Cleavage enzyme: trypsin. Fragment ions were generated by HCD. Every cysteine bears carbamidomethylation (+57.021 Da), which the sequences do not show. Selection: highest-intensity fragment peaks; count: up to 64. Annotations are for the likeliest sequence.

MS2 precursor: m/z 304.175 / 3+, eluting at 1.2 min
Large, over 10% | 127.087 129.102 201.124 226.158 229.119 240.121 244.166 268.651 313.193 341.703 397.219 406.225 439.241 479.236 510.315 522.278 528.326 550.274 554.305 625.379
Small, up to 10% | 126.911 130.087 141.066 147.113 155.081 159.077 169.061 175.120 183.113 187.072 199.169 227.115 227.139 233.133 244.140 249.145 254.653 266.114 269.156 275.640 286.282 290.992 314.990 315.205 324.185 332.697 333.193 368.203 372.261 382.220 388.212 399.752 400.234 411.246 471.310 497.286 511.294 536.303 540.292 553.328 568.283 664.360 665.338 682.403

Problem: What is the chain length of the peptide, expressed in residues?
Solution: Length: 9 residues.

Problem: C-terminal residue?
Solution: Lysine, written K.

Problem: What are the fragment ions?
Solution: 341.70 is y7^2+; 397.22 is y8-H2O^2+; 313.19 is y6^2+; 201.12 is a2; 528.33 is y5; 129.10 is y1-H2O; 244.17 is y2; 406.23 is y8^2+; 625.38 is y6; 127.09 is int(GP-CO); 229.12 is b2; 226.16 is y2-H2O; 147.11 is y1; 682.40 is y7; 169.06 is int(EG-H2O); 155.08 is int(GP); 368.20 is int(GPGR); 315.21 is y3; 130.09 is y1-NH3; 333.19 is y7-NH3^2+; 159.08 is int(EG-CO); 187.07 is int(EG); 227.14 is y2-NH3; 382.22 is int(PGRA)

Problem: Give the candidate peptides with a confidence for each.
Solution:
1. VEGPGRAPK (confidence 99%)